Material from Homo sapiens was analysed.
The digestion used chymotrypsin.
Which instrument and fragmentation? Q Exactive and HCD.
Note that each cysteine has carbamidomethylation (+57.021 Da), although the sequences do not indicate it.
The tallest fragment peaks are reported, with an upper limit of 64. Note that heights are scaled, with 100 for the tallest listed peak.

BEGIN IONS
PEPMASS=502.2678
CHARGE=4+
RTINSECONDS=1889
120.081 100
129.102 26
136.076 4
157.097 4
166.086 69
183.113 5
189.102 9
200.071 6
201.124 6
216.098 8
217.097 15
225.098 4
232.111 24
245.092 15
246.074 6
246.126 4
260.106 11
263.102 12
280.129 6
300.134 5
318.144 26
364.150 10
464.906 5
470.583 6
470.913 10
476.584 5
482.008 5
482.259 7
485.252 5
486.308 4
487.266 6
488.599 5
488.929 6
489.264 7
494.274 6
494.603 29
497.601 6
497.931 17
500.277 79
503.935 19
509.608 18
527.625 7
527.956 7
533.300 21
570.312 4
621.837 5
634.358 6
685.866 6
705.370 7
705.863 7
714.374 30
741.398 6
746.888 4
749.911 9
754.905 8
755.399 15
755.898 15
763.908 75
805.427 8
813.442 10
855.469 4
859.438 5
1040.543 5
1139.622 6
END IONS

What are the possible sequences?
CVKVDRTPKGTQGVVTNF
How sure: 99%

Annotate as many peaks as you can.
y1 at 166.09, y2 at 280.13, b2 at 260.11, b4 at 487.27, b7 at 859.44, b11^2 at 621.84, b12^2 at 685.87, b13^2 at 714.37, b13^3 at 476.58, b14^2 at 763.91, b14^3 at 509.61, b15^2 at 813.44, y2-17 at 263.10, y3-17 at 364.15, b13-18^2 at 705.37, b13-17^2 at 705.86, b14-18^2 at 754.91, b14-17^2 at 755.40, a2 at 232.11, internal GV-28 at 129.10, internal GV at 157.10, internal VT-18 at 183.11, internal VT at 201.12, internal TN at 216.10, F immonium at 120.08, b14-17^2 iso1 at 755.90

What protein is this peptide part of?
Eukaryotic translation initiation factor 3 subunit B (EIF3B, P55884), residues 527 to 544.